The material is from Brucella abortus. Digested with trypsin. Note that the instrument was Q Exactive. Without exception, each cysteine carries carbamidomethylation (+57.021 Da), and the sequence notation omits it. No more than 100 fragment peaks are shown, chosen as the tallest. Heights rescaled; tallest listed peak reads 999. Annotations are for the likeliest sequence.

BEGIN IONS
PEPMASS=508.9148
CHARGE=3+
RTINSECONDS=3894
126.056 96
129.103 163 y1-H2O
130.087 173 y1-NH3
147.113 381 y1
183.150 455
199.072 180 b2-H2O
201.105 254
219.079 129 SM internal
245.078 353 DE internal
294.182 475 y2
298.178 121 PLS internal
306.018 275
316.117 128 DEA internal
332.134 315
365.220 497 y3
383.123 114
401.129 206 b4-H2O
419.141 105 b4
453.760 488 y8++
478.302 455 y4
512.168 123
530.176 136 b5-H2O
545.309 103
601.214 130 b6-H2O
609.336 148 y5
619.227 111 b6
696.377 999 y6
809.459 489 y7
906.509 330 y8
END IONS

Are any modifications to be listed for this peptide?
None to report.

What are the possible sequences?
ESSDEAPLSMLAFK (confidence 99%)

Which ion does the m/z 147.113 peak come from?
m/z 147.113 represents y1, namely the last residue (K), charge 1+.

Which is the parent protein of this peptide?
Elongation factor G (fusA, Q57CQ5), residues 306 to 319.

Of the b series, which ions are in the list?
b4 and b6.

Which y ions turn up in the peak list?
y1, y2, y3, y4, y5, y6, y7 and y8.